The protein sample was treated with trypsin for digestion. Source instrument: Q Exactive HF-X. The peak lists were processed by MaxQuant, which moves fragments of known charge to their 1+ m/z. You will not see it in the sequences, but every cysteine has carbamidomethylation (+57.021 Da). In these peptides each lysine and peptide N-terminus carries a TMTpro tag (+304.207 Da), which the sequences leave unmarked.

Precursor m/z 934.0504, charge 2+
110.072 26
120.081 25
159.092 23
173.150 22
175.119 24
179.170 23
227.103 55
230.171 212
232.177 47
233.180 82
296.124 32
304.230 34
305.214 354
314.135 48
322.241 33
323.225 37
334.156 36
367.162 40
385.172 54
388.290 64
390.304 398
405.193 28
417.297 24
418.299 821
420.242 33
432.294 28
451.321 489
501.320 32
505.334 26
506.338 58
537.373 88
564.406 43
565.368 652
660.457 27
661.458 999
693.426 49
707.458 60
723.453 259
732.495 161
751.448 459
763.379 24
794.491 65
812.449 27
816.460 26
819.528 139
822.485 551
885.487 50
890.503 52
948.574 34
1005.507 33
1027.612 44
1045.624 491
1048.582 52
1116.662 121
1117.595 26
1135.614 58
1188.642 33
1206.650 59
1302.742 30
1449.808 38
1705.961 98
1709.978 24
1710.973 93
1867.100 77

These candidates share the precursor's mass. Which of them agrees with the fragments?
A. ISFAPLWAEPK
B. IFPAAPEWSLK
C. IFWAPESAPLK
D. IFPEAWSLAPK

IFWAPESAPLK, option C.

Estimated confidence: 99%
Fragment assignments:
  120.08 imm(F)
  159.09 imm(W)
  227.10 internal-PE
  296.12 internal-PES-H2O
  305.21 whole tag
  314.14 internal-PES
  334.16 internal-FW
  385.17 internal-APES
  390.30 a1
  405.19 internal-FWA
  418.30 b1
  451.32 y1
  537.37 a2
  564.41 y2
  565.37 b2
  661.46 y3
  723.45 a3
  732.50 y4
  751.45 b3
  794.49 a4
  819.53 y5
  822.49 b4
  948.57 y6
  1027.61 y7-H2O
  1045.62 y7
  1048.58 b6
  1116.66 y8
  1117.60 b7-H2O
  1135.61 b7
  1188.64 b8-H2O
  1206.65 b8
  1302.74 y9
  1449.81 y10
  1867.10 precursor